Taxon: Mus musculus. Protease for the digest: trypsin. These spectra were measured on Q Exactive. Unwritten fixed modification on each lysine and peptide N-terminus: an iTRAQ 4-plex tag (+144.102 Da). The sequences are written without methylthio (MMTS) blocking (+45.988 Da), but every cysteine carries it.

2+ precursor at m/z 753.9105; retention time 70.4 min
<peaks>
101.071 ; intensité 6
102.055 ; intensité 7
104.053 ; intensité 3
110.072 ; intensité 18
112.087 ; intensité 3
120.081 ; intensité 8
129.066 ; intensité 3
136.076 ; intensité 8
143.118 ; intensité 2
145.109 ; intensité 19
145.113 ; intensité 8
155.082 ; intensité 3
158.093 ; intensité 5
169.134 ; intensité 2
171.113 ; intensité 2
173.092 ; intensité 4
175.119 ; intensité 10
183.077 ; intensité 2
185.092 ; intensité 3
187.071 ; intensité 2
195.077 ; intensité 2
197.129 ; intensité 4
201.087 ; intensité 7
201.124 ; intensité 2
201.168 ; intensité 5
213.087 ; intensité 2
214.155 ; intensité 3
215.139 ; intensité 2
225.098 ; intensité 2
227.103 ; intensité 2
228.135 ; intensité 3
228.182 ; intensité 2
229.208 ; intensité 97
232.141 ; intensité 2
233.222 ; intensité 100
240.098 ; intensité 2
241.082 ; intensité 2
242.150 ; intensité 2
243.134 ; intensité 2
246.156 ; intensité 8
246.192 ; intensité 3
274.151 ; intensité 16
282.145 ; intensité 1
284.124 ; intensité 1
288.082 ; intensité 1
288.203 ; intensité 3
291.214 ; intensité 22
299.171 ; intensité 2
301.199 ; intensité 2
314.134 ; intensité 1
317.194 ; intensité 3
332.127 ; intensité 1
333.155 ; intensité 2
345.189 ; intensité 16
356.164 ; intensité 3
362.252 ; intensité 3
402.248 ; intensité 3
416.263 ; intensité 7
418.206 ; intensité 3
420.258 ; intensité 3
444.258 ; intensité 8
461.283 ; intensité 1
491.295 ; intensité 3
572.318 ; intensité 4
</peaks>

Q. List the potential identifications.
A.
#1 EAVQLMAEAEK	very high

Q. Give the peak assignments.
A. 101.07 [imm(Q)], 102.06 [imm(E)], 104.05 [imm(M)], 145.11 [tag ion], 246.16 [a1], 274.15 [b1], 291.21 [y1], 299.17 [internal-AVQ], 317.19 [a2], 332.13 [internal-MAE], 345.19 [b2], 402.25 [y2-H2O], 416.26 [a3], 420.26 [y2], 444.26 [b3], 491.30 [y3], 572.32 [b4]